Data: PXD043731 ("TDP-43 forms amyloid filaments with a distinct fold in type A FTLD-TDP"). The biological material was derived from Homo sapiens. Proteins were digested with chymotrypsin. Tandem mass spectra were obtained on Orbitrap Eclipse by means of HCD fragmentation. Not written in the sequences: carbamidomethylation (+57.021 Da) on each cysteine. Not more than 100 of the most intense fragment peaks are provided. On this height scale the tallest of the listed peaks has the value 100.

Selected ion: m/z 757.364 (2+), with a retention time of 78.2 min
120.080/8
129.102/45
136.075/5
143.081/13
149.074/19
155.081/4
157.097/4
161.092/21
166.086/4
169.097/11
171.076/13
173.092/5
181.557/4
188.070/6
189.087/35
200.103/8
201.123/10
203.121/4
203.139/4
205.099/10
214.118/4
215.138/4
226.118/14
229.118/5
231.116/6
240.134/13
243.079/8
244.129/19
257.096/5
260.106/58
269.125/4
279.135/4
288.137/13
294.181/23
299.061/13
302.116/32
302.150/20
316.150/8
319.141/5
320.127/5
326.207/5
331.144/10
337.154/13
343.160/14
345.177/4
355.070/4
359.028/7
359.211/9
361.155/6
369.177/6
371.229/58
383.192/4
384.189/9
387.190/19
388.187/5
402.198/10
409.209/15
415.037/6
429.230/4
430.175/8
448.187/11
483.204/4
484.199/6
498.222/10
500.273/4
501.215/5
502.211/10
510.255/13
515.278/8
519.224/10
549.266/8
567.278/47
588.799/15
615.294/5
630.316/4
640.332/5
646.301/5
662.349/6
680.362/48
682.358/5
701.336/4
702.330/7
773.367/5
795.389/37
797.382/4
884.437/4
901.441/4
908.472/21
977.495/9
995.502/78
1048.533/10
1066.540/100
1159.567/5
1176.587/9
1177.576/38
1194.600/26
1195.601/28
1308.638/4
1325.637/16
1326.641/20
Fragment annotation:
120.080  immonium F
161.092  a2
166.086  y1
171.076  b2-H2O
189.087  b2
200.103  QA internal
201.123  SL internal
229.118  LD internal
244.129  DK internal
260.106  MQ internal
294.181  y2
302.116  b3-H2O
316.150  SLD internal
320.127  b3
331.144  MQA internal
345.177  TDK internal
361.155  TMQ internal
387.190  ASLD internal
402.198  GTDK internal
409.209  y3
430.175  b4-H2O
448.187  b4
501.215  b5-H2O
510.255  y4
519.224  b5
549.266  y5-H2O
567.278  y5
588.799  y11-H2O++
662.349  y6-H2O
680.362  y6
795.389  y7
908.472  y8
977.495  y9-H2O
995.502  y9
1048.533  y10-H2O
1066.540  y10
1176.587  y11-H2O
1177.576  y11-NH3
1194.600  y11
1195.601  y11 13C
1325.637  y12
1326.641  y12 13C
Candidate sequences:
1. STMQASLDLGTDKF - 99%
Molecular formula: C64H104N16O24S
Calculated monoisotopic mass: 1512.7130 Da
Explained intensity: 64%
Cleavages seen: 12 of 13
Organism: Homo sapiens
Precursor neutral mass: 1512.713 Da